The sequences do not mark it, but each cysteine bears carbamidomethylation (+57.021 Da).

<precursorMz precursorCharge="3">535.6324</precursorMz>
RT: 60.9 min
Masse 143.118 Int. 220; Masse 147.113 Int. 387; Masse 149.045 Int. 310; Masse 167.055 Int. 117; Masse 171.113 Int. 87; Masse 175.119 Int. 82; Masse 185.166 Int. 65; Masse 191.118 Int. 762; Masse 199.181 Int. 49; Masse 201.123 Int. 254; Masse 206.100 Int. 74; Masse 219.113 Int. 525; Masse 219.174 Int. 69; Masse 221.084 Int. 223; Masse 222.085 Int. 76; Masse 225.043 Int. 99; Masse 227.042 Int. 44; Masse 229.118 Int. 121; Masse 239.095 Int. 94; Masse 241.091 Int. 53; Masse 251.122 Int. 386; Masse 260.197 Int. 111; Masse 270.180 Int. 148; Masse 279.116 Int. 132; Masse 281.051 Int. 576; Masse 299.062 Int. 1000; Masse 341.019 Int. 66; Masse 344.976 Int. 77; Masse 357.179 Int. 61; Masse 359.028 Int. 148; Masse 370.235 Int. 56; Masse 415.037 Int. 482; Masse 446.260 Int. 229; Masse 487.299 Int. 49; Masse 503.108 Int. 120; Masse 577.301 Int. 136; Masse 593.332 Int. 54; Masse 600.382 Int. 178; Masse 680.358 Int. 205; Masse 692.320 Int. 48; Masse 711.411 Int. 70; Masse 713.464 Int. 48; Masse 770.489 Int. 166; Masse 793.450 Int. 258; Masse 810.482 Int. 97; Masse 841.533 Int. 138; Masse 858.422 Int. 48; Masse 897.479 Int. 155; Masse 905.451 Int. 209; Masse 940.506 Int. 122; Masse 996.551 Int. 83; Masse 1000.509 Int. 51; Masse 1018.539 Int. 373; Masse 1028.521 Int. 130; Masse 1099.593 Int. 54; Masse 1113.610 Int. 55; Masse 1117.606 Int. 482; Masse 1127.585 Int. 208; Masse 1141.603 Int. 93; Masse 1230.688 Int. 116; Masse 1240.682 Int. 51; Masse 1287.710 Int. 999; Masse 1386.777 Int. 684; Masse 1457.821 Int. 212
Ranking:
1. FAVGIVIGRN(+0.98)GEMIK | 98%
Mods: deamidation on N10
Chemical formula: C72H121N19O20S
Calculated mass: 1603.8756 Da
Explained intensity: 40%
Observed mass: 1603.875 Da
Identified fragments: y1 147.113; a2 191.118; b2 219.113; y2 260.197; VGI internal 270.180; y5 577.301; y8 905.451; y9 1018.539; y10-H2O 1099.593; y10 1117.606; y11 1230.688; y12 1287.710; y13 1386.777; y14 1457.821

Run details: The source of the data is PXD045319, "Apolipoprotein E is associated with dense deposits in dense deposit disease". Species: Homo sapiens. The sample: material: laser-microdissected glomeruli (FFPE kidney biopsy); clinical group: C3 glomerulonephritis. The proteins were cleaved with trypsin.